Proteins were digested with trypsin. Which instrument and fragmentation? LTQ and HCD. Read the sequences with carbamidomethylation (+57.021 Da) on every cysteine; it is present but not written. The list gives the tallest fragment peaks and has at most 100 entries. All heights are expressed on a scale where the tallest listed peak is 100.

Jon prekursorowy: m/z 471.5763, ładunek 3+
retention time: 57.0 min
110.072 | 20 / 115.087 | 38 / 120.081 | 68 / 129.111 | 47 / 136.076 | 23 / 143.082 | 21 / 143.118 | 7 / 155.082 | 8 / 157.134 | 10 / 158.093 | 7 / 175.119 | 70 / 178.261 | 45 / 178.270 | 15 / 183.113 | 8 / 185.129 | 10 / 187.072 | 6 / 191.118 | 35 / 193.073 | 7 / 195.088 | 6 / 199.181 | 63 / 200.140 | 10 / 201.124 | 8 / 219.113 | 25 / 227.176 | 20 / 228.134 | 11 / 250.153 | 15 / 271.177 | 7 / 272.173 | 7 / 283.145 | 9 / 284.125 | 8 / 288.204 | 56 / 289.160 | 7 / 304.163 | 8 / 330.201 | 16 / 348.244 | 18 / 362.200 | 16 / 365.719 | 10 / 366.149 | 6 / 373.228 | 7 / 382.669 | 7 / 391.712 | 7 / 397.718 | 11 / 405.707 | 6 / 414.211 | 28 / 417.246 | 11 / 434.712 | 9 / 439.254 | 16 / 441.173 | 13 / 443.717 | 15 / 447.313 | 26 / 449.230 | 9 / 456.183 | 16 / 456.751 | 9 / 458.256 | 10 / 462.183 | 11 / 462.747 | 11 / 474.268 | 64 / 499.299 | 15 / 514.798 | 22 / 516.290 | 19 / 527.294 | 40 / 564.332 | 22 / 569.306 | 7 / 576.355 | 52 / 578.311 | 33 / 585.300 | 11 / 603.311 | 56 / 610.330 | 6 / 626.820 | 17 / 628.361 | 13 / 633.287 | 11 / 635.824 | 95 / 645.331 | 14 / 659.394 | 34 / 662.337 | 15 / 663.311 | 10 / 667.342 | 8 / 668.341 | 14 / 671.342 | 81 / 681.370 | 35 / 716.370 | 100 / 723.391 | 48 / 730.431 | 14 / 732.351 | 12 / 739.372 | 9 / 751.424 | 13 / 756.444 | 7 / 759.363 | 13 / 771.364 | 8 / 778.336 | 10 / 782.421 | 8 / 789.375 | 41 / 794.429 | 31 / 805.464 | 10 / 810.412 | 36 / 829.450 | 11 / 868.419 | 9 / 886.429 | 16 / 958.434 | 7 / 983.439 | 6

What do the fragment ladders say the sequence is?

Since the precursor at m/z 471.5763 has charge 3+, its neutral mass is 1411.707 Da.

y ladder, starting at 19.018 for water plus a proton, read from the C-terminus:
y1 175.119: +156.101 = R
y2 288.204: +113.085 = L/I
y3 417.246: +129.042 = E
y4 474.268: +57.022 = G
y5 603.311: +129.043 = E
y6 732.351: +129.040 = E
y7 789.375: +57.024 = G
y8 886.429: +97.054 = P
How far from the last y ion to MH+? 526.29 = an unassigned stretch

b-ion ladder, read starting at the N-terminus, from a single proton (1.007):
b2 143.082: +142.075 = a mass that would fit A + A
b4 414.211: +271.129 = a gap that could be D + R
b5 527.294: +113.083 = L/I
b7 681.370: +154.076 = a gap that could be G + P
b8 810.412: +129.042 = E

Reading, N- to C-terminus: [142.075][271.129]LPGEEGELR (unresolved stretches are given as masses). Leu and Ile weigh the same, so both are written L.

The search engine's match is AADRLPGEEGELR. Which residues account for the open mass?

142.075: AA, 142.074 by calculation
271.129: DR, 271.128 by calculation
Its calculated mass is 1411.706 Da, and the precursor gives 1411.707.

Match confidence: 99%
Ion assignments: 635.824 -> y11 2+, 671.342 -> y12 2+, 175.119 -> y1, 474.268 -> y4, 288.204 -> y2, 603.311 -> y5, 789.375 -> y7, 527.294 -> b5, 115.087 -> a2, 810.412 -> b8, 681.370 -> b7, 578.311 -> y10 2+, 414.211 -> b4, 143.082 -> b2, 626.820 -> y11-H2O 2+, 886.429 -> y8, 499.299 -> a5, 443.717 -> y8 2+, 662.337 -> y12-H2O 2+, 732.351 -> y6, 417.246 -> y3, 585.300 -> y5-H2O, 434.712 -> y8-H2O 2+, 868.419 -> y8-H2O, 304.163 -> b6-NH3 2+, 771.364 -> y7-H2O, 284.125 -> internal PGE, 155.082 -> internal PG, 782.421 -> a8, 158.093 -> y1-NH3, 271.177 -> y2-NH3, 569.306 -> y10-H2O 2+, 405.707 -> b8 2+, 187.072 -> internal AD
Further peaks fit a co-eluting peptide: IIAEGLNGR, 2+, precursor 471.77. Ions: 227.176 -> b2, 516.290 -> y5, 645.331 -> y6, 716.370 -> y7, 829.450 -> y8